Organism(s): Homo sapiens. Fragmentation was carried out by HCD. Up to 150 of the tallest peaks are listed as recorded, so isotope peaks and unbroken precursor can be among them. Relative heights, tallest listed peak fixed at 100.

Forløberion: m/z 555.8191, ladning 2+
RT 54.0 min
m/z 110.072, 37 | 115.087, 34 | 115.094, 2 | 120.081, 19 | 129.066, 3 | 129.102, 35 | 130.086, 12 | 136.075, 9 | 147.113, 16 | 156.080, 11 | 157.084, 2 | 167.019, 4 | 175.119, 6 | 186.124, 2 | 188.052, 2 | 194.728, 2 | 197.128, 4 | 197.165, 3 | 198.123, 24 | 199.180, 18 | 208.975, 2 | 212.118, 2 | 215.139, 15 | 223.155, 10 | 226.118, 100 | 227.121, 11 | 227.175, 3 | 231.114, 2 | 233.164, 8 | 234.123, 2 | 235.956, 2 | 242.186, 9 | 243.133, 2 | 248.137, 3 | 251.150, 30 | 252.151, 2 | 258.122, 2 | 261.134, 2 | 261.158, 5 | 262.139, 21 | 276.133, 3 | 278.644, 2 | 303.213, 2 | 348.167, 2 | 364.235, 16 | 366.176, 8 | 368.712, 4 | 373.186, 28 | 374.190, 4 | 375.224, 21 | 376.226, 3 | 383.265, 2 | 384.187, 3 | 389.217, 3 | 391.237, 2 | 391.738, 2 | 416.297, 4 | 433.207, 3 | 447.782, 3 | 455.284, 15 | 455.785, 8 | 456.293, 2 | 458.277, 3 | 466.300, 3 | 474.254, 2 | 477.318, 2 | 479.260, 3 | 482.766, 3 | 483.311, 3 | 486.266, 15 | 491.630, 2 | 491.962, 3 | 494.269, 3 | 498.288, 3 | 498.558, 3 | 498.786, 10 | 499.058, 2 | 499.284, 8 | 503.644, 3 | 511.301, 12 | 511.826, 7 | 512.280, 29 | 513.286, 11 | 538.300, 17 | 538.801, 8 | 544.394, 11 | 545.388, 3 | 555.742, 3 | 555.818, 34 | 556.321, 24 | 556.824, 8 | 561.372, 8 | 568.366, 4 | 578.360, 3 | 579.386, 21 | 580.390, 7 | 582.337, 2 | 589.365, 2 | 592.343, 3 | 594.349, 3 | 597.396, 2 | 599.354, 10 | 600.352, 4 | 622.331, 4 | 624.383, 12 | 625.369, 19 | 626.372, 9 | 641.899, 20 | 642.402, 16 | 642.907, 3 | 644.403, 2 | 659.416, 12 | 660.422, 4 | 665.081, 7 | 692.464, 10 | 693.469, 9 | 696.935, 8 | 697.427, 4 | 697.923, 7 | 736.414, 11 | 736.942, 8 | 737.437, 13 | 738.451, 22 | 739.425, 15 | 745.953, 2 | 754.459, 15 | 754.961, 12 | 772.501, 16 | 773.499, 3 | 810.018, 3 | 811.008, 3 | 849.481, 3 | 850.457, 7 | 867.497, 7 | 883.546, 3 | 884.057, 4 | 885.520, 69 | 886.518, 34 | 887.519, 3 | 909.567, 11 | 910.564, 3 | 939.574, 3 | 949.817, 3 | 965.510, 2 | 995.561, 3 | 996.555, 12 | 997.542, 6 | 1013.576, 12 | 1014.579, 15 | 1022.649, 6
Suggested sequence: PQFLLHLDK [0.99]
Formula: C53H83N13O13; Calculated mass: 1109.6233 Da; Bonds covered: 8 of 8; Species: Homo sapiens; Measured neutral mass: 1109.624 Da; Residues whose order the peaks leave open: none
Peak labels:
- b2, 226.118
- y7, 885.520
- imm H, 110.072
- y1-H2O, 129.102
- prec²⁺, 555.818
- y7 M+1, 886.518
- internal-LH, 251.150
- y4, 512.280
- b3, 373.186
- prec²⁺ M+1, 556.321
- a2, 198.123
- y6, 738.451
- y2, 262.139
- y3, 375.224
- y5, 625.369
- imm F, 120.081
- internal-LL-CO, 199.180
- y1, 147.113
- internal-LLH, 364.235
- y8 M+1, 1014.579
- b4, 486.266
- internal-FLLH, 511.301
- y8-NH3, 996.555
- y1-NH3, 130.086
- y8, 1013.576
- b2 M+1, 227.121
- y4 M+1, 513.286
- b6, 736.414
- b5, 599.354
- internal-LH-CO, 223.155
- y5 M+1, 626.372
- prec²⁺ M+2, 556.824
- internal-HLD, 366.176
- internal-FL-CO, 233.164
- internal-FL, 261.158
- b3 M+1, 374.190
- b5 M+1, 600.352
- b6²⁺, 368.712
- internal-LHLD, 479.260
- a4, 458.277
- y8-H2O²⁺, 498.288
- internal-QFL, 389.217
- y8-H2O, 995.561
- y3 M+1, 376.226
- y4-H2O, 494.269
- y7 M+2, 887.519
- internal-QF, 276.133
- internal-QF-CO, 248.137
- b8²⁺, 482.766
- internal-LL, 227.175
- b8-NH3²⁺, 474.254
- internal-LLHL, 477.318
- internal-LH M+1, 252.151